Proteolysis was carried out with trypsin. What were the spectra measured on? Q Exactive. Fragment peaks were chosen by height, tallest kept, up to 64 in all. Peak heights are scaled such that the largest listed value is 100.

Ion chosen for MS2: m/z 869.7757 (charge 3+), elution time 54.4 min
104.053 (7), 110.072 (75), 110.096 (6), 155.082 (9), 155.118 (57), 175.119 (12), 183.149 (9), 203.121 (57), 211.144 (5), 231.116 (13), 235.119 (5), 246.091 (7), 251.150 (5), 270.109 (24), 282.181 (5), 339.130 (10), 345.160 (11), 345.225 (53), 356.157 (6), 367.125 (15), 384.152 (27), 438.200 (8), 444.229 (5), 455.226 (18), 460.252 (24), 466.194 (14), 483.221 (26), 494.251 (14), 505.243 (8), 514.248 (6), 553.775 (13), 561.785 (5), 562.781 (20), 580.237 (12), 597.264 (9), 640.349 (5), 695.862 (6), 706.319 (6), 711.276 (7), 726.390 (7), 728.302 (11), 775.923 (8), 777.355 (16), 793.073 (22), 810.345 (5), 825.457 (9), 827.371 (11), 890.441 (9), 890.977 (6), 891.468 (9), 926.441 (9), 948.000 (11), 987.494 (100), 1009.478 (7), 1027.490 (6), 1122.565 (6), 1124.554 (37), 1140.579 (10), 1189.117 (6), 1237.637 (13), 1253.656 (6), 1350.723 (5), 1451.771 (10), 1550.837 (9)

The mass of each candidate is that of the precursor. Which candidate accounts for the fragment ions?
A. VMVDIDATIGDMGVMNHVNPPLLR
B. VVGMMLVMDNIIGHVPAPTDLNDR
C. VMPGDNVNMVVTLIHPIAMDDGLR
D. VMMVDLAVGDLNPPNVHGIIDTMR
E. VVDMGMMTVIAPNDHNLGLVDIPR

Best fit: C

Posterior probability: 99%
What each peak is: 175.119 -> y1 +R; 345.225 -> y3 +GL; 460.252 -> y4 +D; 706.319 -> y6 +MD; 777.355 -> y7 +A; 890.441 -> y8 +I; 987.494 -> y9 +P; 494.251 -> y9++; 1124.554 -> y10 +H; 562.781 -> y10++; 1237.637 -> y11 +I; 1350.723 -> y12 +L; 1451.771 -> y13 +T; 726.390 -> y13++; 1550.837 -> y14 +V; 775.923 -> y14++; 825.457 -> y15++ +V; 890.977 -> y16++ +M; 948.000 -> y17++ +N; 1140.579 -> y21++; 793.073 -> y22+++ +P; 231.116 -> b2 +VM; 827.371 -> b8; 553.775 -> y10-H2O++; 810.345 -> b8-NH3; 203.121 -> a2; 155.082 -> internal PG; 183.149 -> internal PI-CO; 211.144 -> internal PI; 235.119 -> internal HP; 246.091 -> internal NM; 251.150 -> internal IH; 270.109 -> internal PGD; 282.181 -> internal PIA; 345.160 -> internal VNM; 384.152 -> internal PGDN; 444.229 -> internal VNMV; 483.221 -> internal PGDNV; 597.264 -> internal PGDNVN; 104.053 -> M immonium; 110.072 -> H immonium